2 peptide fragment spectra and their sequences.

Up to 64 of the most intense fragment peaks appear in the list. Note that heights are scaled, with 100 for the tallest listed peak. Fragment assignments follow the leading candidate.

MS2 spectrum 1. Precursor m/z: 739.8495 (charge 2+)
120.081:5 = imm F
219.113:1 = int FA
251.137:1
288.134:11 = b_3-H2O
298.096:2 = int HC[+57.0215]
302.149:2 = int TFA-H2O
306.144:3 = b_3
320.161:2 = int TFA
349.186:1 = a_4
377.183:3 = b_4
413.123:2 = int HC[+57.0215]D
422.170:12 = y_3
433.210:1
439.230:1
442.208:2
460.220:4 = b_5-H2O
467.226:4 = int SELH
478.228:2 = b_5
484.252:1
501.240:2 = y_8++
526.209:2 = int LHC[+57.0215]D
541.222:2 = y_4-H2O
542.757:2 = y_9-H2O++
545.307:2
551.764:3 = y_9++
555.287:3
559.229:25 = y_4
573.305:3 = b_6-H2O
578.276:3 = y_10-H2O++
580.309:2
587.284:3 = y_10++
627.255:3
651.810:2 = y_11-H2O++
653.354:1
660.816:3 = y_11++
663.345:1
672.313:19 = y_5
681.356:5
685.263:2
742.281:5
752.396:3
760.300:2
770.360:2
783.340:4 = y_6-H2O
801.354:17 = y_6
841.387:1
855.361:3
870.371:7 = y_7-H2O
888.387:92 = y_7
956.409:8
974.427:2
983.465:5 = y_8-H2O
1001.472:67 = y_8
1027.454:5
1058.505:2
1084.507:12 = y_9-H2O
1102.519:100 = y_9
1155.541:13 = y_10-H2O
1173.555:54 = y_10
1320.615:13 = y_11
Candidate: GTFATLSELHC[+57.0215]DK
P(correct): 99%

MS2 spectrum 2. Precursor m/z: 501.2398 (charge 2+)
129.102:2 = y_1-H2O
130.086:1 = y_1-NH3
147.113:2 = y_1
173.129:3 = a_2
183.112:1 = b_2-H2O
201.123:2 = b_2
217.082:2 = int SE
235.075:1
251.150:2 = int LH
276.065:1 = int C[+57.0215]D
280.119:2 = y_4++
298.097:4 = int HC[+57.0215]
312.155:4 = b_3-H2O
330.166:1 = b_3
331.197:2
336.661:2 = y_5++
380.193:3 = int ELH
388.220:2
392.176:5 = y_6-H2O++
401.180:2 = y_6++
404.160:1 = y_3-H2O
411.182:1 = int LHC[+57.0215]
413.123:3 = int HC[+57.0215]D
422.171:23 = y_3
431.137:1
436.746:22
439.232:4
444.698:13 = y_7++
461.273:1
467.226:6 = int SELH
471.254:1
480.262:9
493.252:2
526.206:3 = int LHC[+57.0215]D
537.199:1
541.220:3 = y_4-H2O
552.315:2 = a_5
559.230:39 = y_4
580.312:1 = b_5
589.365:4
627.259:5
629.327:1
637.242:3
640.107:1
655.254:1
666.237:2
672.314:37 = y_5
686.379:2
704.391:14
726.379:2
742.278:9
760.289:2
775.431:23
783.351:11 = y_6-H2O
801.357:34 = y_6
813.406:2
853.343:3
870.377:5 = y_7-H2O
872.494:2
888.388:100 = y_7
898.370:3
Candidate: LSELHC[+57.0215]DK
P(correct): 99%

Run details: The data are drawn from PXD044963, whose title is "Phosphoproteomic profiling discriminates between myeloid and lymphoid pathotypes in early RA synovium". Sample species: Homo sapiens. The sample: material: synovial tissue biopsy; clinical group: rheumatoid arthritis, myeloid pathotype; treatment: none (treatment-naive); extract: total proteome. Protease: trypsin. Source instrument: Q Exactive.